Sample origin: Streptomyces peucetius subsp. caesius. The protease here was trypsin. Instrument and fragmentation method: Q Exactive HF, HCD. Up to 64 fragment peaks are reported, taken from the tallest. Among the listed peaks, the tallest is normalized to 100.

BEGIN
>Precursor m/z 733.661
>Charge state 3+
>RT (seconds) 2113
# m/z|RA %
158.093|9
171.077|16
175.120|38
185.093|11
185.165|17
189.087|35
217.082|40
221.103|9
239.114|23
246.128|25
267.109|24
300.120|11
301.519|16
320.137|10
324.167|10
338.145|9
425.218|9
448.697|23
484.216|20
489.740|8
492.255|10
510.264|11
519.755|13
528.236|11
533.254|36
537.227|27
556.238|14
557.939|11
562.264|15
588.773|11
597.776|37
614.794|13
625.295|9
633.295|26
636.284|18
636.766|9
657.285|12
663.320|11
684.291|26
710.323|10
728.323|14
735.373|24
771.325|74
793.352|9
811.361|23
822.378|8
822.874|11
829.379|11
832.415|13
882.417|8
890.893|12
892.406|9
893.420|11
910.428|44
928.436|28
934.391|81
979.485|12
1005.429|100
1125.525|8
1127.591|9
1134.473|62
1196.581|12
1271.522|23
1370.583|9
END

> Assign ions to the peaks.
mz,ion
175.120,y1
537.227,y4
684.291,y5
771.325,y6
934.391,y7
1005.429,y8
1134.473,y9
1271.522,y10
1370.583,y11
822.378,y14^2+
890.893,y15^2+
217.082,b2
556.238,b5
657.285,b6
728.323,b7
829.379,b8
928.436,b9
533.254,b10^2+
597.776,b11^2+
633.295,b12^2+
158.093,y1-NH3
300.120,b3-H2O
320.137,b6-H2O^2+
710.323,b7-H2O
811.361,b8-H2O
910.428,b9-H2O
588.773,b11-H2O^2+
822.874,b15-H2O^2+
189.087,a2
221.103,int. TH-H2O
239.114,int. TH
267.109,int. HE
338.145,int. HEA

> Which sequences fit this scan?
SETTHTATVHEAYSFAC[Carbamidomethyl]MR
Confidence: confident

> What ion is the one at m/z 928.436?
m/z: 928.436 | Ion: b9 | Description: the first 9 residues (SETTHTATV), charge 1+

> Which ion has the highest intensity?
The ion y8 gives the peak at m/z 1005.429; it corresponds to the last 8 residues (AYSFACMR), charge 1+.